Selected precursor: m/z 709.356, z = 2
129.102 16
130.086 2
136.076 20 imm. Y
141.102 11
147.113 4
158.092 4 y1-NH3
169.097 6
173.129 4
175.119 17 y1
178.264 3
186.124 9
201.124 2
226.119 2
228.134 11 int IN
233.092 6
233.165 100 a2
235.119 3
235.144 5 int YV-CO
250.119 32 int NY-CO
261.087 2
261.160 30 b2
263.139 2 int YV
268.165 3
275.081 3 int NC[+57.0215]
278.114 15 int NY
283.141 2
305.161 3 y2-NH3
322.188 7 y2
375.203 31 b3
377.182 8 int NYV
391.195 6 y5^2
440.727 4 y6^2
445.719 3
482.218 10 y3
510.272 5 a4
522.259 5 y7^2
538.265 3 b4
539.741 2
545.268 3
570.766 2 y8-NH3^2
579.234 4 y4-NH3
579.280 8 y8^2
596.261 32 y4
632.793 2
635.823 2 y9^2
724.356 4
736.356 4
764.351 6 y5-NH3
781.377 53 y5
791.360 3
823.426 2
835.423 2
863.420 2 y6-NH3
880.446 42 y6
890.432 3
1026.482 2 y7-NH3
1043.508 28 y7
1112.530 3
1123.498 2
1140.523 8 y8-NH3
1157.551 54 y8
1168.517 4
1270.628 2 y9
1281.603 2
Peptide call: FINYVK[+57.0215]NC[+57.0215]FR (strong, 90%)
Modified residues: carbamidomethylation on K6 and carbamidomethylation on C8
Monoisotopic mass: 1416.6972 Da
Bond coverage: 9 of 9
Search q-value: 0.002
Precursor neutral mass: 1416.697 Da
Residues whose order the peaks leave open: none

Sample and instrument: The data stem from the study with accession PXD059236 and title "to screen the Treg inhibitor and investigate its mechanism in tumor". The specimen is from Homo sapiens. 293T-RUNX1-Clu-Myc cells pretreated with MG132 (5 µM, 1 h), then Lac for 6 h; anti-RUNX1 or IgG immunoprecipitation, SDS-PAGE with silver staining, gel strips cut into 2 mm slices, in-gel digestion; Orbitrap Fusion Lumos LC-MS/MS. Experimental condition: strain: HEK293T expressing RUNX1-Clu-Myc; genotype: overexpression of RUNX1-Clu-Myc; treatment: MG132 then Lanatoside C; dose: MG132 5 µM; time: MG132 1 h, then Lanatoside C 6 h. For digestion, trypsin was used. These are HCD spectra acquired on Orbitrap Fusion Lumos.